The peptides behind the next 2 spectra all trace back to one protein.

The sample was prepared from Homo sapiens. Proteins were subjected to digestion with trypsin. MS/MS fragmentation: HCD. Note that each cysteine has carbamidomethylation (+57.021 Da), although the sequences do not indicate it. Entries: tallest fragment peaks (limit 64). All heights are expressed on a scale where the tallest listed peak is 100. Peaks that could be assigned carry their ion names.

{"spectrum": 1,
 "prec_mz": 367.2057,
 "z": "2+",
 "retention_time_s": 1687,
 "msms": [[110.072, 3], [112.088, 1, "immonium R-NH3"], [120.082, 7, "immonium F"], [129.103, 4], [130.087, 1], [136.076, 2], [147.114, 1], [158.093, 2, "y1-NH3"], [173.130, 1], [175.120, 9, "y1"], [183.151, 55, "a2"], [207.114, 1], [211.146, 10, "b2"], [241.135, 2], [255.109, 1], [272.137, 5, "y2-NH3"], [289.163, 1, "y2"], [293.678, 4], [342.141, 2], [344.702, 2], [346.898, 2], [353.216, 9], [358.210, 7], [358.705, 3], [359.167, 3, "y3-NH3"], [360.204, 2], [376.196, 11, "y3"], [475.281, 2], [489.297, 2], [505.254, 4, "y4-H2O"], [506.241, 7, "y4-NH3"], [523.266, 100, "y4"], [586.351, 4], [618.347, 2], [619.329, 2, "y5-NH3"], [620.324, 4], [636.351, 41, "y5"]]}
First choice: PIFSNR 0.99

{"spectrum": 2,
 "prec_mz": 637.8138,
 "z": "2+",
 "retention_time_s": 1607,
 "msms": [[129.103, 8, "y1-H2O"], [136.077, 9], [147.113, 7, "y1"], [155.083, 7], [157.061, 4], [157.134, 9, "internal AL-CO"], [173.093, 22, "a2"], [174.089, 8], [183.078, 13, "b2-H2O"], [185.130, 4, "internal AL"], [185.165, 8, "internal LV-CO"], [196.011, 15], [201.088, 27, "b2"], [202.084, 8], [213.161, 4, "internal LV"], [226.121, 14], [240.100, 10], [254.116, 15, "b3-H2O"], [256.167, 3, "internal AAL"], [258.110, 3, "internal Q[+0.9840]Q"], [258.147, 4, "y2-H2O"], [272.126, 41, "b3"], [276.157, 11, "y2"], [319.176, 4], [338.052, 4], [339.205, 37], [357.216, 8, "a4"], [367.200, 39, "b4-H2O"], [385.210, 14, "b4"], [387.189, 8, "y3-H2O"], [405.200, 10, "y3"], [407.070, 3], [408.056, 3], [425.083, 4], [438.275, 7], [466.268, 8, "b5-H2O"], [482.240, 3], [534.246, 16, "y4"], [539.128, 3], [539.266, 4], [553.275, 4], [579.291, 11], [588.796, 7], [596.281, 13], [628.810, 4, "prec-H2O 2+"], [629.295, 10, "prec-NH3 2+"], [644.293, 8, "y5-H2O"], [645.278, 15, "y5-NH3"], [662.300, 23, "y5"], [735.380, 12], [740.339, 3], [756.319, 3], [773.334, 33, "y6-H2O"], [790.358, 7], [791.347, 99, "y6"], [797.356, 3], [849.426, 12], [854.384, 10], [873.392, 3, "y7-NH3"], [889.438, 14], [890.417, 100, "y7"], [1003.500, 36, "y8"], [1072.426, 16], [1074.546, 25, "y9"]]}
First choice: EAALVQ[+0.9840]QEEEK 0.99

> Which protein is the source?
Spliceosome associated factor 3, U4/U6 recycling protein (SART3, Q15020).

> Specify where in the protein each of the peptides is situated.
EAALVQQEEEK (587-597), PIFSNR (737-742).

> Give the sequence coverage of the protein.
17 of 963 amino acid residues (2%).